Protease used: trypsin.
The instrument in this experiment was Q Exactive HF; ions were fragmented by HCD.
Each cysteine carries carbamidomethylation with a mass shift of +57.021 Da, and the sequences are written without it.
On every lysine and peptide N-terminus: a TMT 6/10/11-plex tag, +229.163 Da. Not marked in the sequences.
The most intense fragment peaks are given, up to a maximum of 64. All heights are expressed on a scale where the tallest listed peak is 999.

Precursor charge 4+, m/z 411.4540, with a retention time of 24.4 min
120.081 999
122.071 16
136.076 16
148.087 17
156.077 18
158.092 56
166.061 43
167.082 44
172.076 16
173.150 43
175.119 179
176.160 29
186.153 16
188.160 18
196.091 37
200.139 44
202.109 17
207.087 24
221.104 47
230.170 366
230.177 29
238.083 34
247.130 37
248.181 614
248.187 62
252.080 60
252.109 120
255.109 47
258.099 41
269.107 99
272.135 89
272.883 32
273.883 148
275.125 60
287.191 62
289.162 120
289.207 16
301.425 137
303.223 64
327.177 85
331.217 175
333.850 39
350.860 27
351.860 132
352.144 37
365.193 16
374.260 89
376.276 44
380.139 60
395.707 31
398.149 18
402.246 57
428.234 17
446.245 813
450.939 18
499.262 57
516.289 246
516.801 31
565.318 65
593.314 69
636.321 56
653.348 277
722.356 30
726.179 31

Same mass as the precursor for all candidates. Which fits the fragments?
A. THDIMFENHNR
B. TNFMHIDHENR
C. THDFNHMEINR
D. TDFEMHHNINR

Option: D; peptide: TDFEMHHNINR. The b and y ion matches total 3 for A, 3 for B, 4 for C and 11 for D.

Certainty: 0.99
Fragment annotation: 175.119 (y1 +R), 289.162 (y2 +N), 402.246 (y3 +I), 516.289 (y4 +N), 653.348 (y5 +H), 327.177 (y5^2), 395.707 (y6^2 +H), 331.217 (b1 +T), 446.245 (b2 +D), 593.314 (b3 +F), 722.356 (b4 +E), 158.092 (y1-NH3), 272.135 (y2-NH3), 499.262 (y4-NH3), 636.321 (y5-NH3), 428.234 (b2-H2O), 303.223 (a1), 565.318 (a3), 247.130 (internal HH-CO), 252.109 (internal HN), 269.107 (internal MH), 275.125 (internal HH), 365.193 (internal HNI), 380.139 (internal EMH-H2O), 398.149 (internal EMH), 120.081 (imm(F)), 230.170 (intact tag)